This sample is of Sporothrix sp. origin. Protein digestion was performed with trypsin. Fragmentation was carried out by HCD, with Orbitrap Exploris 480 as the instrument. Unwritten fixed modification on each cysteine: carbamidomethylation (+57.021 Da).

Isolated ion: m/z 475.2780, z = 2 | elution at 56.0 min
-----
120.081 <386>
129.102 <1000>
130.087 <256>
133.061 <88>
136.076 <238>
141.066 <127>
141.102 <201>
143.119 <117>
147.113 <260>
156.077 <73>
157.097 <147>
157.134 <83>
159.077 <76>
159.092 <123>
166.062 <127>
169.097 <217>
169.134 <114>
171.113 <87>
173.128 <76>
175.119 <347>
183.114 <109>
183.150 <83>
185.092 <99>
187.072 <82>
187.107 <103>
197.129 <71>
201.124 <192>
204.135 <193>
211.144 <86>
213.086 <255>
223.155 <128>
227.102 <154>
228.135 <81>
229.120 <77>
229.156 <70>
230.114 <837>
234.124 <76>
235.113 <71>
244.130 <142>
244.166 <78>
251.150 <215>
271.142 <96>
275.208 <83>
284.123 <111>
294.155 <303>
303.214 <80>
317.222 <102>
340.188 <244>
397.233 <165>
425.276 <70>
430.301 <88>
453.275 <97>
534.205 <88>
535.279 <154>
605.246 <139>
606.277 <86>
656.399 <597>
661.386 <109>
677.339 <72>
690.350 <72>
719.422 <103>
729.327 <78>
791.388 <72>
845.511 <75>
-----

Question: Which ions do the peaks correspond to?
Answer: a1 129.102, y1-NH3 130.087, y1 147.113, b1 157.097, y2-NH3 187.107, y2 204.135, b2 294.155, y3 317.222, int. PEL 340.188, y7^2 397.233, y4 430.301, int. PELL 453.275, y6 656.399

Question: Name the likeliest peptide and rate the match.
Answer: [Carbamyl]-LHPELLGK
Chance of being right: 90%

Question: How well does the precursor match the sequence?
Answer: The calculated m/z equals 475.2769; accordingly, the error equals +2.3 ppm.